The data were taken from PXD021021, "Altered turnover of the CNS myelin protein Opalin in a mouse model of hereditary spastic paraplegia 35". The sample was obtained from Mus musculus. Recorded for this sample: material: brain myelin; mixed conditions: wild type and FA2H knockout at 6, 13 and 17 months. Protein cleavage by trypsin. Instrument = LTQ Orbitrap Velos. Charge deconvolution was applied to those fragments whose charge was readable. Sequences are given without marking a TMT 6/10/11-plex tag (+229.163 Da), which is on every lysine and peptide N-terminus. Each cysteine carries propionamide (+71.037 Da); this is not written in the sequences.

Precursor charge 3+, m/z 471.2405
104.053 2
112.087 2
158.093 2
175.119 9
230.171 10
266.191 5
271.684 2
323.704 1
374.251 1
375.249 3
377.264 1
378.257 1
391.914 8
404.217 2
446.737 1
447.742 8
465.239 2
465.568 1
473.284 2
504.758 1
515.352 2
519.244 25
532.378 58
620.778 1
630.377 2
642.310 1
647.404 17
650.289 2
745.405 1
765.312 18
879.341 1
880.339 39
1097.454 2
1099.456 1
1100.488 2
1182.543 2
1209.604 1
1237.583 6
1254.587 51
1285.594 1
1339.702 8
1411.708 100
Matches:
1) CDMDDKR, confident
PTMs: only the fixed ones
Calculated monoisotopic mass: 1410.7001 Da
Error: -0.3 ppm
Share of listed intensity explained: 73%
Bond coverage: 6 of 6
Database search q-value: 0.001
Protein: Ras-related protein Rab-10 (Rab10, P61027)
Position in protein: 124-130
Taxon: Mus musculus
Precursor neutral mass: 1410.700 Da
Order taken from the database: none
Explained peaks:
175.119 → y1
532.378 → y2
647.404 → y3
504.758 → y6²⁺
404.217 → b1
519.244 → b2
650.289 → b3
765.312 → b4
880.339 → b5
158.093 → y1-NH3
515.352 → y2-NH3
630.377 → y3-NH3
745.405 → y4-NH3
465.239 → prec-H2O³⁺
465.568 → prec-NH3³⁺
1411.708 → prec
104.053 → imm. M
112.087 → imm. R-NH3
230.171 → tag ion